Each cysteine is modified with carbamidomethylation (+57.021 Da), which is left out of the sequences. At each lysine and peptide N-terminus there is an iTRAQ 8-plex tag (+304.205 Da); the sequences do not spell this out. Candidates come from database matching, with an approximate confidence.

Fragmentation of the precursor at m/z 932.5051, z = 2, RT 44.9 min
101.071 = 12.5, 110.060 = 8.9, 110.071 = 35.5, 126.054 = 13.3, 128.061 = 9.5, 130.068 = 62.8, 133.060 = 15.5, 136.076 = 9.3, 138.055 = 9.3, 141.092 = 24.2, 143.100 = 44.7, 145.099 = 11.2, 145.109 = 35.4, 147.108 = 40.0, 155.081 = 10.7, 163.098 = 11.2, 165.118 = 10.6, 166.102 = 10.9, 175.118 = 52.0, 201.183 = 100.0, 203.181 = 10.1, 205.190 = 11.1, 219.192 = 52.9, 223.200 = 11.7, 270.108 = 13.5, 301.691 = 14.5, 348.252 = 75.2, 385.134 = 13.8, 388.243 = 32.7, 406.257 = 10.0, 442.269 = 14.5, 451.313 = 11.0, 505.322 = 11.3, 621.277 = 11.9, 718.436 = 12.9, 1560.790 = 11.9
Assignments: {"y1 +R": 175.118, "y5": 621.277, "b1 +T": 406.257, "b2 +V": 505.322, "b4 +VN": 718.436, "imm Q": 101.071}
Rank 1: TVVNQLNAVSTEER, probability 0.90
Molecular formula: C71[13C]7H134N23[15N]O28
Calculated mass: 1863.0005 Da
Error: -2.6 ppm
Matched intensity: 13%
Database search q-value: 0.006
Protein match: AT02348p (UQCR-C2, Q9VV75)
Precursor neutral mass: 1862.996 Da

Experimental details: Taxonomy: Drosophila melanogaster. The sample: material: male reproductive system (testis, accessory gland, ejaculatory duct, ejaculatory bulb); extract: TiO2 phosphopeptide enrichment; mixed conditions: Wolbachia wMel-infected and uninfected males, 3 replicates each. Proteins were cut into peptides with trypsin. Instrument used: Q Exactive HF. Fragmentation used: HCD.